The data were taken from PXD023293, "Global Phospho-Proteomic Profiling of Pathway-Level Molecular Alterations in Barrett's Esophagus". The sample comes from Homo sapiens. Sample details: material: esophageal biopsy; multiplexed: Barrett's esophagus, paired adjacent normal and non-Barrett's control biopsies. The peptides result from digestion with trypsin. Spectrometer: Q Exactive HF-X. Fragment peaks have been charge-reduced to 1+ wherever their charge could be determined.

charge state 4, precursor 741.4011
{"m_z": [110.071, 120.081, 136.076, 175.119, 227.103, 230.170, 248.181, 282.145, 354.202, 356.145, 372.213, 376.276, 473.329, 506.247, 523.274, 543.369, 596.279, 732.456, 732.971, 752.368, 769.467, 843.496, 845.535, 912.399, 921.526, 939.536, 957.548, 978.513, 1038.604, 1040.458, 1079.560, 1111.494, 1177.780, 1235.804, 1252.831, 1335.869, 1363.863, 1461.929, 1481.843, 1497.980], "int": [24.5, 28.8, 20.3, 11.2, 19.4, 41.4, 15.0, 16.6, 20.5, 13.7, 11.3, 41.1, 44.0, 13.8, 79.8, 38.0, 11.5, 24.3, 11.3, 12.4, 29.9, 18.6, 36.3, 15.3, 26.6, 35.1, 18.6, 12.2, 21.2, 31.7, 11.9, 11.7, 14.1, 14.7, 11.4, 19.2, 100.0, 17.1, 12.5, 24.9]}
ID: [TMT6plex]-LISPESTVMLLEAQAATGGIIDPHRN - low
Peak annotations:
ion	m/z
y4+	523.27
y9+	978.51
y10+	1079.56
b3+	543.37
b5+	769.47
b7+	957.55
y4-NH3+	506.25
b7-H2O+	939.54
b8-H2O+	1038.60
H immonium	110.07
cleaved tag	230.17